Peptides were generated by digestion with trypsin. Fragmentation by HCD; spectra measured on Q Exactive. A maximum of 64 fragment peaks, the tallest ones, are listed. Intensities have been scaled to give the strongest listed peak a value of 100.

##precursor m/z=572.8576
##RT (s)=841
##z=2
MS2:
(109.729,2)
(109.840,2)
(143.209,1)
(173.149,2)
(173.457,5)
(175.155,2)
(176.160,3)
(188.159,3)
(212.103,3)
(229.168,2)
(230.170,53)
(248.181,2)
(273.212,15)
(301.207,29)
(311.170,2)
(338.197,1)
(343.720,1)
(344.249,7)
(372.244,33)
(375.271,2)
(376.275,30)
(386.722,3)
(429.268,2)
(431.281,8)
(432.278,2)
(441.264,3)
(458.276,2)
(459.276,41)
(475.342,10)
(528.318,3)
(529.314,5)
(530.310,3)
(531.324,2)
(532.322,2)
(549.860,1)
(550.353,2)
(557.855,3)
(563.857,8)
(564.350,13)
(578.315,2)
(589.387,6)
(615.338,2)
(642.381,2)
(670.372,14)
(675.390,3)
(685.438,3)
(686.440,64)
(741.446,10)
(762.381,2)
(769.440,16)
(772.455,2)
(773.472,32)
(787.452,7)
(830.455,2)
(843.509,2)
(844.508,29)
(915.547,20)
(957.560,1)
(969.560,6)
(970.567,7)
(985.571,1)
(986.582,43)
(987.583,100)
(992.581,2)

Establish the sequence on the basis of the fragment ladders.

Precursor m/z 572.8576 at 2+ works out to 1143.701 Da neutral mass.

The y series goes from the C-terminus, and its starting value is water plus a proton (19.018):
y1 376.275: +357.257 = K(+229.16)
y2 475.342: +99.067 = V
y3 589.387: +114.045 = N
y4 686.440: +97.053 = P
y5 773.472: +87.032 = S
y6 844.508: +71.036 = A
Delta mass, final y ion to intact peptide (MH+): 300.20 = A with the terminal +229.16

In the b series, reading runs from the N-terminus and begins at a proton (1.007):
b1 301.207: +300.200 = A with the terminal +229.16
b2 372.244: +71.037 = A
b3 459.276: +87.032 = S
b5 670.372: +211.096 = a mass that would fit N + P
b6 769.440: +99.068 = V
Remainder from the last b ion to MH+ minus water: 357.26 = K(+229.16)

Peptide match [TMT6plex]-AASPNVK[TMT6plex]; calc. mass 1143.702 Da.

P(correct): 99%
Marked peaks:
| m/z | ion |
|---|---|
| 212.103 | int(PN) |
| 230.170 | intact tag |
| 273.212 | a1 |
| 301.207 | b1 |
| 311.170 | int(PNV) |
| 343.720 | y4²⁺ |
| 344.249 | a2 |
| 372.244 | b2 |
| 376.275 | y1 |
| 431.281 | a3 |
| 441.264 | b3-H2O |
| 459.276 | b3 |
| 475.342 | y2 |
| 563.857 | precursor-H2O²⁺ |
| 564.350 | precursor-NH3²⁺ |
| 589.387 | y3 |
| 642.381 | a5 |
| 670.372 | b5 |
| 686.440 | y4 |
| 741.446 | a6 |
| 769.440 | b6 |
| 773.472 | y5 |
| 844.508 | y6 |